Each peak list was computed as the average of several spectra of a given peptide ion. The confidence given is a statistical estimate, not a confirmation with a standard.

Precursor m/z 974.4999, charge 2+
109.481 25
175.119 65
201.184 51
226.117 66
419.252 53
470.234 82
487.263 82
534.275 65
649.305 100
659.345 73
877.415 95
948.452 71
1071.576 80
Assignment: (itraq8)-NDDLDAVLEATPQSR [near certain, 99%]
Modified residues: an iTRAQ 8-plex tag on the N-terminus | Molecular formula: C74[13C]7H134N23[15N]O31
Fragment assignments:
175.119,y1
487.263,y4
659.345,y6
1071.576,y10
419.252,b1
534.275,b2
649.305,b3
877.415,b5
948.452,b6
470.234,y4-NH3
226.117,int. PQ

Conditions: Species: Arabidopsis thaliana. MS2 fragmentation method: HCD.